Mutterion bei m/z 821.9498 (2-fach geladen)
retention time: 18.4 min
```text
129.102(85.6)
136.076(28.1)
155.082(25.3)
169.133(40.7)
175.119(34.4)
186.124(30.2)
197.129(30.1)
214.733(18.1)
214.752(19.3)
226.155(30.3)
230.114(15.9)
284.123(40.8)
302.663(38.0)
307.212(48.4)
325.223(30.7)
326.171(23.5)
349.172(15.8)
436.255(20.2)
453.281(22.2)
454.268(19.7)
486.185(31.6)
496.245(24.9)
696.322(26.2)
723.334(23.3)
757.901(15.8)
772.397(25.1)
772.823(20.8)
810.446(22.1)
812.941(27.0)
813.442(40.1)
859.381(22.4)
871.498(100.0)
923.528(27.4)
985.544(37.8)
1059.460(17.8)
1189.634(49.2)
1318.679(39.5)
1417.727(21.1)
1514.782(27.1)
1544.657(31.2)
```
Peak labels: {"y9+": 871.498, "y12+": 1189.634, "b3-H2O+": 307.212, "int PV-CO": 169.133, "precursor-NH3++": 813.442, "y13+": 1318.679, "y10+": 985.544, "y1+": 175.119, "b3+": 325.223, "b2+": 226.155, "int PV": 197.129, "y15+": 1514.782, "precursor-H2O++": 812.941, "b7+": 772.397, "int PVE": 326.171, "y14+": 1417.727, "y9++": 436.255, "b4+": 454.268, "y15++": 757.901}
First choice: KPVEGFNPSSAGLLAR
How sure: very likely
Could also be: none found
Precursor error: +0.7 ppm | Share of listed intensity explained: 53% | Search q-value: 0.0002 | Protein: Glucose-6-phosphate isomerase (LOC100821500, I1HMC6) | Organism: Brachypodium distachyon | Neutral mass: 1641.885 Da | Residues the ladder does not order: G5-F6, P8-A15

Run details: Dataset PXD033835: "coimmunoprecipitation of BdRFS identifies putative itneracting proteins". The sample analysed here came from Brachypodium distachyon. The study looks for proteins that interact with the Brachypodium distachyon Regulator of Stress and Flowering protein (BdRFS) in healthy leaf tissue. An N-terminally His-SUMO-tagged BdRFS, truncated by its first 45 residues to make it soluble, was used as bait for co-immunoprecipitation, and the eluted proteins were identified by LC-MS/MS. Sample conditions: material: leaf; health: healthy; extract: co-immunoprecipitation eluate, in-gel trypsin digest. Protein digestion was performed with trypsin. Instrument: Q Exactive HF, HCD.